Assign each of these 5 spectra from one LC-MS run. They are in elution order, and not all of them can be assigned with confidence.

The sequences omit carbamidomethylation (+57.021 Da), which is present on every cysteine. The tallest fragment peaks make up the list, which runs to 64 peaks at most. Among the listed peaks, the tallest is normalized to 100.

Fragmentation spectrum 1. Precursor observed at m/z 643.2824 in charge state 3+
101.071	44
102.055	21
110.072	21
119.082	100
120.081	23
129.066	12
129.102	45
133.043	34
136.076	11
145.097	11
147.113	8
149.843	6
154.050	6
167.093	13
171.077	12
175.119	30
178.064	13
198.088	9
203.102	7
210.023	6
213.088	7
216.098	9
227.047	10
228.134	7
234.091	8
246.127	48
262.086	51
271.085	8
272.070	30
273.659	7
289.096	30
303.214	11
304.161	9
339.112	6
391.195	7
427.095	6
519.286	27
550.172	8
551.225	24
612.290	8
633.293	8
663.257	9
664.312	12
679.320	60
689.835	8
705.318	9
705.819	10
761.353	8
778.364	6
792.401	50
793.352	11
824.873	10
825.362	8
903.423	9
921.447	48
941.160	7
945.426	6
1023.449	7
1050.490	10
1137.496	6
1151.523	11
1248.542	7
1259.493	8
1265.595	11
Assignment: TCQCINTEELCSERK
Reliability: 0.99
Alternative assignments: none
Intensity explained: 43%
Species: Homo sapiens
Observed mass: 1926.825 Da
Peak assignments:
679.320	y5
262.086	b2
792.401	y6
921.447	y7
129.102	y1-H2O
101.071	immonium Q
133.043	immonium C(cam)
519.286	y4
102.055	immonium E
303.214	y2
824.873	y13-H2O++
1050.490	y8
663.257	b5
825.362	y13-NH3++
633.293	y10++
550.172	b4
689.835	y11++
234.091	a2
147.113	y1
1248.542	y10-NH3

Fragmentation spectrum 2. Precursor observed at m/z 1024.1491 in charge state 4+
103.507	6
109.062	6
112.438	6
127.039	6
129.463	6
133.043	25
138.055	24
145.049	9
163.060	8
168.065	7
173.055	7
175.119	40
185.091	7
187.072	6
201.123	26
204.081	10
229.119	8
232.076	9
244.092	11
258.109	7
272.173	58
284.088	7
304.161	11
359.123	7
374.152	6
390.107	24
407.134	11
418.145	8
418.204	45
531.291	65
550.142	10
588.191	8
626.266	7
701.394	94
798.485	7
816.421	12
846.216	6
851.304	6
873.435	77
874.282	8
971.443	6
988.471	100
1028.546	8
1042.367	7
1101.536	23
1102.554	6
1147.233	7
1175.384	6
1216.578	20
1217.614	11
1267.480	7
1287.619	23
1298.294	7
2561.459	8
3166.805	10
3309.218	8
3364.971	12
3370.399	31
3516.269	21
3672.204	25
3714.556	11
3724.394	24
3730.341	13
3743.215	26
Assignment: CDNCPYNHNPDQADTDNN(+0.98)GEGDACAADIDGDGILNER
Reliability: 0.70
Alternative assignments: CDNCPYNHNPDQADTDN(+0.98)NGEGDACAADIDGDGILNER - 0.15
Positional isomers that this scan does not fully resolve.
Species: Homo sapiens
Observed mass: 4092.567 Da
Peak assignments (best match):
988.471	y9
701.394	y6
873.435	y8
531.291	y4
418.204	y3
175.119	y1
201.123	internal DI-CO
133.043	a1
390.107	b3
1287.619	y12
1216.578	y11
816.421	y7
304.161	y2
244.092	internal DQ
550.142	b4
204.081	internal AC-CO
232.076	internal AC
229.119	internal DI
626.266	internal PYNHN
173.055	internal N(+0.98)G
258.109	internal AAD
359.123	internal N(+0.98)GEG
971.443	y9-NH3
187.072	internal AD
851.304	b14++
374.152	internal ACAA

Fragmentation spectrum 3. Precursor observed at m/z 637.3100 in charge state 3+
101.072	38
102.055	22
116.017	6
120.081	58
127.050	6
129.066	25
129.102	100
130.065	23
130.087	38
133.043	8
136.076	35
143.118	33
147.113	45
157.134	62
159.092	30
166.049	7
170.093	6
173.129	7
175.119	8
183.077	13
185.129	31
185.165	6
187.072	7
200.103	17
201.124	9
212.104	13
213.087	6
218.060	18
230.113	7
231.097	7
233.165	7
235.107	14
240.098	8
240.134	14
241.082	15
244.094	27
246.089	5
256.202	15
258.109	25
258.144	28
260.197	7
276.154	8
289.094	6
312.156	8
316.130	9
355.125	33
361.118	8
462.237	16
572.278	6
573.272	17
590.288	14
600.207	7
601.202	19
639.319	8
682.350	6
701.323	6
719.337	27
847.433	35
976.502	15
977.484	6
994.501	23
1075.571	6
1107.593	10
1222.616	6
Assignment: LAQENMDLFKEQWEK at M+1
Reliability: 0.90
Alternative assignments: none
Intensity explained: 65%
Species: Homo sapiens
Observed mass: 1908.908 Da (M+1 peak)
Peak assignments:
129.102	y1-H2O
157.134	a2
120.081	immonium F
147.113	y1
130.087	y1-NH3
101.072	immonium Q
847.433	y6
185.129	b2
159.092	immonium W
258.144	y2-H2O
719.337	y5
244.094	internal EN
258.109	internal QE
994.501	y7
102.055	immonium E
573.272	y4-NH3
200.103	internal AQ
462.237	y3
976.502	y7-H2O
590.288	y4
1107.593	y8
316.130	internal WE
276.154	y2
240.098	internal QE-H2O
361.118	internal NMD
230.113	internal QE-CO
701.323	y5-H2O
572.278	y4-H2O
977.484	y7-NH3
1222.616	y9
246.089	internal NM

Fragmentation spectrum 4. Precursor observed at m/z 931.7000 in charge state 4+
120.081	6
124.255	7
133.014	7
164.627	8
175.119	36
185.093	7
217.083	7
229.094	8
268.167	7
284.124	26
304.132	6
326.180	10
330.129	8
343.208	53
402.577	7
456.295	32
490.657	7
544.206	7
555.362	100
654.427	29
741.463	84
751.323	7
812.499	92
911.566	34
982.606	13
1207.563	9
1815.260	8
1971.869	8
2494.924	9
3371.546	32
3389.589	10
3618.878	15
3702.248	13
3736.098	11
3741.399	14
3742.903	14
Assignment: SENNSSNSDIVHVEKEEVPEGMEEAAVASVVLPAR at M+1
Reliability: 0.40
Alternative assignments: SENN(+0.98)SSNSDIVHVEKEEVPEGMEEAAVASVVLPAR - 0.15; SEN(+0.98)NSSNSDIVHVEKEEVPEGMEEAAVASVVLPAR - 0.15; SENNSSN(+0.98)SDIVHVEKEEVPEGMEEAAVASVVLPAR - 0.15
Species: Homo sapiens
Observed mass: 3722.771 Da (M+1 peak)
Peak assignments (best match):
555.362	y5
812.499	y8
741.463	y7
343.208	y3
175.119	y1
911.566	y9
456.295	y4
654.427	y6
284.124	internal PEG
982.606	y10
326.180	y3-NH3
229.094	internal NN
330.129	internal EEA
544.206	internal PEGME
217.083	b2

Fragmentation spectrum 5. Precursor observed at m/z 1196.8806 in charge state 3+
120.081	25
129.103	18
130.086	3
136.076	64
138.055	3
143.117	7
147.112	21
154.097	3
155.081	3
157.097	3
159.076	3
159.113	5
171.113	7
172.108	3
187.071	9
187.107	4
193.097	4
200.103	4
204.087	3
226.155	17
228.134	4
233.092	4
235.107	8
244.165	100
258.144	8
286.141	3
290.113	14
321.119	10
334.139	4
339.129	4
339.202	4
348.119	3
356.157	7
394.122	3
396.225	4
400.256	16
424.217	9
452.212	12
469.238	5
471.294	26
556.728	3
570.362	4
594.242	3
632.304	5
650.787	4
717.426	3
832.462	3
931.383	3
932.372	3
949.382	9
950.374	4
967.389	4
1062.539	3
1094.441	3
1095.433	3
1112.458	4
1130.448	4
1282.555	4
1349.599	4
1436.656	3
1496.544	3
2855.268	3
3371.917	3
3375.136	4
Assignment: QASSIYDDSYLGYSVAVGEFSGDDTEDFVAGVPK
Reliability: 0.90
Alternative assignments: none
Intensity explained: 79%
Species: Homo sapiens
Observed mass: 3587.620 Da
Peak assignments:
244.165	y2
136.076	immonium Y
471.294	y5
120.081	immonium F
147.112	y1
129.103	y1-H2O
226.155	y2-H2O
400.256	y4
949.382	b9-H2O
187.071	internal GE
258.144	internal SVA
235.107	internal FS
356.157	b4-H2O
171.113	internal LG
143.117	internal LG-CO
632.304	b6-H2O
159.113	internal SV-CO
469.238	b5-H2O
967.389	b9
228.134	internal AVG
950.374	b9-NH3
570.362	y6
334.139	internal GEF
1112.458	b10-H2O
1282.555	b12-H2O
187.107	internal SV
200.103	b2
1349.599	y13
1130.448	b10
1062.539	y10
159.076	internal AS
1436.656	y14
832.462	y8
172.108	a2
130.086	y1-NH3
717.426	y7
394.122	internal YDD
286.141	internal VGE
157.097	internal VG

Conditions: The sample was sourced from Homo sapiens. Experimental condition: strain: HUVEC (primary human umbilical vein endothelial cells); material: endothelial cells; treatment: interleukin 1-beta; extract: cytoplasmic fraction; method: Q Exactive, data-dependent acquisition, label-free. The peptides come from proteins digested with trypsin. Fragmentation by HCD.